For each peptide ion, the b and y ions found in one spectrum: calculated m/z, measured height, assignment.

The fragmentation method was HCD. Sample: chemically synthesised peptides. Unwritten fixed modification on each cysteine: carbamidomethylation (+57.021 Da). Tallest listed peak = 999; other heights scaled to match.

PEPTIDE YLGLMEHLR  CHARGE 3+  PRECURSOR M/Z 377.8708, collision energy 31
1. 175.12|270 (y1)
2. 213.13|110 (y3^2)
3. 277.15|50 (b2)
4. 277.66|20 (y4^2)
5. 288.20|180 (y2)
6. 343.18|290 (y5^2)
7. 399.72|130 (y6^2)
8. 425.26|460 (y3)
9. 428.23|230 (y7^2)
10. 484.77|40 (y8^2)
11. 554.30|679 (y4)
12. 685.35|999 (y5)
13. 798.43|70 (y6)
14. 855.45|220 (y7)

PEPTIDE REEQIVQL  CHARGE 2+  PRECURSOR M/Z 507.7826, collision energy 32
1. 132.10|140 (y1)
2. 260.16|100 (y2)
3. 272.13|70 (b4^2)
4. 328.67|40 (b5^2)
5. 359.23|20 (y3)
6. 415.19|60 (b3)
7. 543.25|579 (b4)
8. 656.34|999 (b5)
9. 755.40|689 (b6)
10. 883.46|180 (b7)

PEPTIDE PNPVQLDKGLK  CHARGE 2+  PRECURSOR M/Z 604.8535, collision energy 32
1. 147.11|120 (y1)
2. 212.10|899 (b2)
3. 260.20|20 (y2)
4. 309.16|60 (b3)
5. 317.22|80 (y3)
6. 401.25|20 (y7^2)
7. 408.22|40 (b4)
8. 445.31|200 (y4)
9. 450.78|40 (y8^2)
10. 499.31|559 (y9^2)
11. 536.28|30 (b5)
12. 556.33|200 (y10^2)
13. 560.34|90 (y5)
14. 649.37|10 (b6)
15. 673.42|150 (y6)
16. 764.39|30 (b7)
17. 801.48|300 (y7)
18. 900.55|140 (y8)
19. 997.60|999 (y9)
20. 1111.65|70 (y10)

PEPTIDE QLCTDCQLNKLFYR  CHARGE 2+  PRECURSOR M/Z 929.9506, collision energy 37
1. 175.12|659 (y1)
2. 242.15|310 (b2)
3. 338.18|400 (y2)
4. 402.18|250 (b3)
5. 485.25|779 (y3)
6. 598.33|729 (y4)
7. 618.26|70 (b5)
8. 621.33|110 (y9^2)
9. 678.84|90 (y10^2)
10. 726.43|480 (y5)
11. 729.36|100 (y11^2)
12. 778.29|70 (b6)
13. 809.38|170 (y12^2)
14. 840.47|829 (y6)
15. 953.56|729 (y7)
16. 1081.62|400 (y8)
17. 1241.65|999 (y9)
18. 1356.67|659 (y10)
19. 1457.72|679 (y11)
20. 1617.75|619 (y12)

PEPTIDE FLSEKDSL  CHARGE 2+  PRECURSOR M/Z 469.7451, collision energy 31
1. 132.10|70 (y1)
2. 219.13|30 (y2)
3. 261.16|190 (b2)
4. 396.21|40 (y7^2)
5. 462.26|450 (y4)
6. 591.30|90 (y5)
7. 678.33|999 (y6)
8. 791.41|180 (y7)
9. 807.39|40 (b7)

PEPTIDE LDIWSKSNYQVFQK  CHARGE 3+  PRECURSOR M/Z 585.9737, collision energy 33
1. 147.11|320 (y1)
2. 229.12|779 (b2)
3. 261.16|20 (y4^2)
4. 275.17|260 (y2)
5. 422.24|559 (y3)
6. 521.31|360 (y4)
7. 528.28|50 (b4)
8. 571.30|340 (y9^2)
9. 614.82|659 (y10^2)
10. 615.31|420 (b5)
11. 649.37|220 (y5)
12. 707.86|999 (y11^2)
13. 764.40|350 (y12^2)
14. 805.40|10 (b13^2)
15. 812.43|180 (y6)
16. 821.91|400 (y13^2)
17. 926.47|200 (y7)
18. 1013.51|709 (y8)
19. 1107.55|40 (b9)
20. 1141.60|180 (y9)
21. 1228.63|310 (y10)
22. 1414.71|20 (y11)

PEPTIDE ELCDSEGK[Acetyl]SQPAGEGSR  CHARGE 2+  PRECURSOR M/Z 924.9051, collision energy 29
1. 175.12|30 (y1)
2. 243.13|30 (b2)
3. 262.15|30 (y2)
4. 319.17|180 (y3)
5. 403.16|40 (b3)
6. 448.22|50 (y4)
7. 505.24|180 (y5)
8. 518.19|10 (b4)
9. 576.27|50 (y6)
10. 605.22|20 (b5)
11. 673.33|999 (y7)
12. 734.27|20 (b6)
13. 791.29|30 (b7)
14. 801.38|140 (y8)
15. 888.42|390 (y9)
16. 961.39|40 (b8)
17. 1058.52|60 (y10)
18. 1115.54|270 (y11)
19. 1176.48|10 (b10)
20. 1244.59|90 (y12)
21. 1331.62|80 (y13)
22. 1446.65|70 (y14)
23. 1606.68|20 (y15)